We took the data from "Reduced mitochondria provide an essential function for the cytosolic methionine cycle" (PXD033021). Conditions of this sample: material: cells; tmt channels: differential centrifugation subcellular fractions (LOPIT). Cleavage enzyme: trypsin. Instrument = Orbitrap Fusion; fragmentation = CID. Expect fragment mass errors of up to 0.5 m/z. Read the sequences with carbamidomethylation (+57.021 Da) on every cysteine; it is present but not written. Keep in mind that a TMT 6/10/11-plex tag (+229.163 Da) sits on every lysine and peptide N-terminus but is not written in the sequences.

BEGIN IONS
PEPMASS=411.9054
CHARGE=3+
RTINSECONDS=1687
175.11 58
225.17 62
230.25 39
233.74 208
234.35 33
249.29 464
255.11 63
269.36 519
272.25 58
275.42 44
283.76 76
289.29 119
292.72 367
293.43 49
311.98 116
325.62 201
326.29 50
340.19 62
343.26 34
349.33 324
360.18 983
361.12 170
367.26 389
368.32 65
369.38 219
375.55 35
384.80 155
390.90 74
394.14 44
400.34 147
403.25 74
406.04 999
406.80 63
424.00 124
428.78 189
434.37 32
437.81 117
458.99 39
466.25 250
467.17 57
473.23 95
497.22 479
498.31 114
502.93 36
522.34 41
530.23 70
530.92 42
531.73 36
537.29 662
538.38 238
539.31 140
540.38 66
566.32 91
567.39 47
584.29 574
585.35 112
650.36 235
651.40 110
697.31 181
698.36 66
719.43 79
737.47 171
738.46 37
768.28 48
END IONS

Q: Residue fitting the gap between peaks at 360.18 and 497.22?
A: Between the peaks lies a gap of 137.04, matching histidine (H), for which the residue mass is 137.06.

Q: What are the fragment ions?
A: 175.11 -> y1, 360.18 -> y3, 497.22 -> y4, 249.29 -> y4^2, 584.29 -> y5, 292.72 -> y5^2, 697.31 -> y6, 349.33 -> y6^2, 384.80 -> y7^2, 434.37 -> y8^2, 367.26 -> b1, 466.25 -> b2, 233.74 -> b2^2, 537.29 -> b3, 269.36 -> b3^2, 650.36 -> b4, 325.62 -> b4^2, 737.47 -> b5, 369.38 -> b5^2, 437.81 -> b6^2, 473.23 -> b7^2, 530.23 -> b8^2, 719.43 -> b5-H2O, 428.78 -> b6-H2O^2, 406.04 -> precursor-H2O^3, 361.12 -> y3 isotope, 368.32 -> b1 isotope, 467.17 -> b2 isotope, 498.31 -> y4 isotope, 538.38 -> b3 isotope, 585.35 -> y5 isotope, 651.40 -> b4 isotope, 698.36 -> y6 isotope, 738.46 -> b5 isotope

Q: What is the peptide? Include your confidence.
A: HVALSHANR (confidence 99%)

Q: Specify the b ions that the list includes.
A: b1, b2, b3, b4, b5, b6, b7 and b8.